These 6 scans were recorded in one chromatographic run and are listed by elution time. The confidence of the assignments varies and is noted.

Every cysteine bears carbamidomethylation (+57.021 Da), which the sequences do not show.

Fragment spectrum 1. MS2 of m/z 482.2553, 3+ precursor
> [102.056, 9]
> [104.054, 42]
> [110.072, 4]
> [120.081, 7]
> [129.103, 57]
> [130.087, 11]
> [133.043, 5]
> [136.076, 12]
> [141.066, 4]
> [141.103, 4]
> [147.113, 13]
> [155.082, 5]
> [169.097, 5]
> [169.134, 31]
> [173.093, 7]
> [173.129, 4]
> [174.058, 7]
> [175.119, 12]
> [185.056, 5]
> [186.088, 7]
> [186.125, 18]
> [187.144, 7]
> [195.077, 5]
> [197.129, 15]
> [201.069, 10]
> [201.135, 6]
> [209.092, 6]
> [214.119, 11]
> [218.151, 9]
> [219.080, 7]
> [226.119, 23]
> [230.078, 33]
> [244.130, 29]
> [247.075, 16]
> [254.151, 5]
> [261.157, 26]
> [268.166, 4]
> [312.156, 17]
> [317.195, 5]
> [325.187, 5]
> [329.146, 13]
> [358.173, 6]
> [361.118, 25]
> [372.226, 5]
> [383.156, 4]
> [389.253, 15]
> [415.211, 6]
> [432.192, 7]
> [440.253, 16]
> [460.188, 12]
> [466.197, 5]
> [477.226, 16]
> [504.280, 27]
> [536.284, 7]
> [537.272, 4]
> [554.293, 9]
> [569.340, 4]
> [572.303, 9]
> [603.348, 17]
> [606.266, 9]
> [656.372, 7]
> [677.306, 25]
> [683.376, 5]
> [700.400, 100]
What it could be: {"MDNVATIPVDKNK": "99%"}
Modified residues: none
Bond coverage: 9 of 12
Stretches of unproven order: M1-D2, A5-I7
Peak annotations:
| m/z | ion |
|---|---|
| 104.054 | M immonium |
| 129.103 | y1-H2O |
| 130.087 | y1-NH3 |
| 147.113 | y1 |
| 155.082 | int AT-H2O |
| 169.134 | int PV-CO |
| 173.093 | int AT |
| 186.125 | int NV-CO |
| 197.129 | int PV |
| 214.119 | int NV |
| 219.080 | a2 |
| 230.078 | int DN |
| 244.130 | y2-NH3 |
| 247.075 | b2 |
| 261.157 | y2 |
| 312.156 | int PVD |
| 329.146 | int DNV |
| 358.173 | int DKN |
| 361.118 | b3 |
| 372.226 | y3-NH3 |
| 389.253 | y3 |
| 432.192 | a4 |
| 440.253 | int PVDK |
| 460.188 | b4 |
| 504.280 | y4 |
| 554.293 | int PVDKN |
| 603.348 | y5 |
| 683.376 | y6-NH3 |
| 700.400 | y6 |

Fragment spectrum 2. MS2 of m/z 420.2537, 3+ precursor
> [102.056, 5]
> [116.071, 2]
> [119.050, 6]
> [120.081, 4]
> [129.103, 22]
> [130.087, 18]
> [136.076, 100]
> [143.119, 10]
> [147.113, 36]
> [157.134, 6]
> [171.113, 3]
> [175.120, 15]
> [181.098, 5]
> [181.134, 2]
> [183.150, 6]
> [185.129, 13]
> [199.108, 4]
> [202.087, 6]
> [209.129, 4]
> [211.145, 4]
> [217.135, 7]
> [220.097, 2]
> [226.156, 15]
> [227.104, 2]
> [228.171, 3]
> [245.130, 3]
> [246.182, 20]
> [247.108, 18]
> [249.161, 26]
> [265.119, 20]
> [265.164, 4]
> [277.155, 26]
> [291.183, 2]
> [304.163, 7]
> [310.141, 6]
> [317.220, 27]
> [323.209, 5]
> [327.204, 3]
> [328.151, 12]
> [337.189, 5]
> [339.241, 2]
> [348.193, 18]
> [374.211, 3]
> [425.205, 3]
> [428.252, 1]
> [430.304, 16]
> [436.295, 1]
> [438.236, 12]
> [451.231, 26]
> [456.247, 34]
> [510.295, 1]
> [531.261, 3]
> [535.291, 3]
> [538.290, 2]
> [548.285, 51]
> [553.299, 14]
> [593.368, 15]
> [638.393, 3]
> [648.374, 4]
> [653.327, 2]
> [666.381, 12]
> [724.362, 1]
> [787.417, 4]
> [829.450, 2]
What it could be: {"KPTEPLYIAVK": "99%"}
Modified residues: none
Bond coverage: 9 of 10
Stretches of unproven order: K1-P2
Peak annotations:
| m/z | ion |
|---|---|
| 102.056 | E immonium |
| 129.103 | y1-H2O |
| 130.087 | y1-NH3 |
| 136.076 | Y immonium |
| 143.119 | int AV-CO |
| 147.113 | y1 |
| 157.134 | int IA-CO |
| 171.113 | int AV |
| 181.098 | int PT-H2O |
| 183.150 | int PL-CO |
| 185.129 | int IA |
| 199.108 | int PT |
| 209.129 | b2-NH3 |
| 211.145 | int PL |
| 226.156 | b2 |
| 227.104 | int EP |
| 228.171 | y2-H2O |
| 246.182 | y2 |
| 277.155 | b5++ |
| 310.141 | int PTE-H2O |
| 317.220 | y3 |
| 327.204 | b3 |
| 328.151 | int PTE |
| 348.193 | int YIA |
| 374.211 | int PLY |
| 425.205 | int PTEP |
| 428.252 | a4 |
| 430.304 | y4 |
| 438.236 | b4-H2O |
| 456.247 | b4 |
| 535.291 | b5-H2O |
| 538.290 | int PTEPL |
| 553.299 | b5 |
| 593.368 | y5 |
| 638.393 | a6 |
| 648.374 | b6-H2O |
| 666.381 | b6 |
| 829.450 | b7 |

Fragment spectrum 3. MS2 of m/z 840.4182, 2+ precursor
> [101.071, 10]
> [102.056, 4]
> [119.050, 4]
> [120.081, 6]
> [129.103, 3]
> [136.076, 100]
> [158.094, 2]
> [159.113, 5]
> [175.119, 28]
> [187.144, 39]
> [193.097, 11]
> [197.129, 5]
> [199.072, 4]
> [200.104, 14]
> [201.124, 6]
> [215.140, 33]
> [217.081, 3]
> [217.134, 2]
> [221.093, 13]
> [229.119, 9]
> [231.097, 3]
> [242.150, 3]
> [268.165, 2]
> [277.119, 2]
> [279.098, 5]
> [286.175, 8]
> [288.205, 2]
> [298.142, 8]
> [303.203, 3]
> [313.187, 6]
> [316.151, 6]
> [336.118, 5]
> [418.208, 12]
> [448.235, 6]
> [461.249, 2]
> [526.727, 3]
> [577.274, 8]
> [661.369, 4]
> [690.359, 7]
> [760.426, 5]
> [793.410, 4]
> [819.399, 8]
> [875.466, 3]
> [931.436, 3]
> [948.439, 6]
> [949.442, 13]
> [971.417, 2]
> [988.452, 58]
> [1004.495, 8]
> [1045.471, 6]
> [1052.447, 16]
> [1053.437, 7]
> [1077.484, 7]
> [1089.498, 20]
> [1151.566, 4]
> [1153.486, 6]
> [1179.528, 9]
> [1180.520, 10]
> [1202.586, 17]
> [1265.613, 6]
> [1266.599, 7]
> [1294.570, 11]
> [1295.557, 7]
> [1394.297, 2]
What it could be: {"VESVNFEDVSIAQSR": "99%"}
Modified residues: none
Bond coverage: 10 of 14
Stretches of unproven order: V1-E2, S10-I11, A12-S14
Peak annotations:
| m/z | ion |
|---|---|
| 101.071 | Q immonium |
| 102.056 | E immonium |
| 120.081 | F immonium |
| 158.094 | y1-NH3 |
| 175.119 | y1 |
| 201.124 | a2 |
| 229.119 | b2 |
| 298.142 | b3-H2O |
| 316.151 | b3 |
| 461.249 | y4 |
| 661.369 | y6 |
| 760.426 | y7 |
| 875.466 | y8 |
| 1004.495 | y9 |
| 1151.566 | y10 |
| 1265.613 | y11 |

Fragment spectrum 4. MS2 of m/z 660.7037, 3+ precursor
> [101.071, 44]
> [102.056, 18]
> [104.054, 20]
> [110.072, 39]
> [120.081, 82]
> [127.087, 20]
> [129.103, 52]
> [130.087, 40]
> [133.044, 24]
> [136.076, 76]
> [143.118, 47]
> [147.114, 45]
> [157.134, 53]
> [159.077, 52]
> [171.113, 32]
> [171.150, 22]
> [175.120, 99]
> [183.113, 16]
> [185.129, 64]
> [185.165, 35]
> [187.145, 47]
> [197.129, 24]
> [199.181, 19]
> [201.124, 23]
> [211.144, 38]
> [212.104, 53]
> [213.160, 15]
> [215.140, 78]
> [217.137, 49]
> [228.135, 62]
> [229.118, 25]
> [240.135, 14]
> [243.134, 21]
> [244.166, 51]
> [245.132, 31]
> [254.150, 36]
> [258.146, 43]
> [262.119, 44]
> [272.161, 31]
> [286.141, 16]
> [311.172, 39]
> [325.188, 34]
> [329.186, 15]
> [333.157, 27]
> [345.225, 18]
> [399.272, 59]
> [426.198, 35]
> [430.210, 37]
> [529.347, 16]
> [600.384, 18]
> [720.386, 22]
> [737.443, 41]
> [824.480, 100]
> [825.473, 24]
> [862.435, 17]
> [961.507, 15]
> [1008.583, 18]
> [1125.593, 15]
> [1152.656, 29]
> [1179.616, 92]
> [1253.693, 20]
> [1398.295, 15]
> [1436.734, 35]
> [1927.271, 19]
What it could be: {"LASAVVADTGSALSHAAIVAR": "99%"}
Modified residues: none
Bond coverage: 11 of 20
Stretches of unproven order: L1-A2, A4-V6, A7-D8, G10-L13, A17-I18, V19-A20
Peak annotations:
| m/z | ion |
|---|---|
| 110.072 | H immonium |
| 157.134 | a2 |
| 175.120 | y1 |
| 185.129 | b2 |
| 240.135 | int SAV-H2O |
| 244.166 | a3 |
| 254.150 | b3-H2O |
| 258.146 | int SAV |
| 272.161 | b3 |
| 286.141 | int VAD |
| 325.188 | b4-H2O |
| 345.225 | y3 |
| 529.347 | y5 |
| 600.384 | y6 |
| 720.386 | y15++ |
| 737.443 | y7 |
| 824.480 | y8 |
| 1152.656 | y12 |
| 1253.693 | y13 |

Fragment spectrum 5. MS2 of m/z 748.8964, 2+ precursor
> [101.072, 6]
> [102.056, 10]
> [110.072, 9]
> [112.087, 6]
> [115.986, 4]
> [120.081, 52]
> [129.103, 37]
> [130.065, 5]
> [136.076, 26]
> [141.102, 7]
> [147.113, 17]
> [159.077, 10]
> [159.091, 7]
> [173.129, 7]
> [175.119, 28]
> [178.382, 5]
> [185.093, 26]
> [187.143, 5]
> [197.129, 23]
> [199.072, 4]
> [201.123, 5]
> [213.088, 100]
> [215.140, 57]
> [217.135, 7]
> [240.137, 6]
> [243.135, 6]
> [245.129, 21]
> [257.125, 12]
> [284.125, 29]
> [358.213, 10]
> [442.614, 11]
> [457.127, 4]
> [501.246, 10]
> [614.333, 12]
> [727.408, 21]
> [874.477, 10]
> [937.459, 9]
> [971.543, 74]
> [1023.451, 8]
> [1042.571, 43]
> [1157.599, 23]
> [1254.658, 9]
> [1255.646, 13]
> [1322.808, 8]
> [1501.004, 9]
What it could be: {"EIPDAPFLLYYR": "99%"}
Modified residues: none
Bond coverage: 9 of 11
Stretches of unproven order: E1-I2
Peak annotations:
| m/z | ion |
|---|---|
| 102.056 | a1 |
| 112.087 | R-NH3 immonium |
| 120.081 | F immonium |
| 136.076 | Y immonium |
| 175.119 | y1 |
| 185.093 | int PD-CO |
| 213.088 | int PD |
| 215.140 | a2 |
| 217.135 | int PF-CO |
| 243.135 | b2 |
| 245.129 | int PF |
| 284.125 | int PDA |
| 358.213 | int PFL |
| 501.246 | y3 |
| 614.333 | y4 |
| 727.408 | y5 |
| 874.477 | y6 |
| 971.543 | y7 |
| 1042.571 | y8 |
| 1157.599 | y9 |
| 1254.658 | y10 |

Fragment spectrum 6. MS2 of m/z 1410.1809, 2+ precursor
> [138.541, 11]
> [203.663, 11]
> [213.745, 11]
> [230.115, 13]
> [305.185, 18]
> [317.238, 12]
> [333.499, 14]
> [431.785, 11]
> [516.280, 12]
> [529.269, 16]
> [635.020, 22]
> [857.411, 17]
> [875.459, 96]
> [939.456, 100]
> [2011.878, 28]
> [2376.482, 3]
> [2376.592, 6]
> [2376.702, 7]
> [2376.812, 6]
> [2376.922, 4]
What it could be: {"GLTQELSQYVEDFEQIPVYM(+15.99)QTGK": "60%"}
Peak annotations:
| m/z | ion |
|---|---|
| 305.185 | y3 |
| 516.280 | y5-CH4SO |
| 529.269 | b5 |
| 875.459 | y8-CH4SO |
| 939.456 | y8 |

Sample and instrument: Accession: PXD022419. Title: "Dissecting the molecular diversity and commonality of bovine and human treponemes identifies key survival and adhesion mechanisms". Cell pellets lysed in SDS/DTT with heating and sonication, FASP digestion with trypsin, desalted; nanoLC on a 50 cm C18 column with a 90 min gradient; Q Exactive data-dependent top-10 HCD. The sample: organism: Treponema sp. T19; material: cell pellet. The proteins underwent trypsin digestion. Instrument for these spectra: Q Exactive.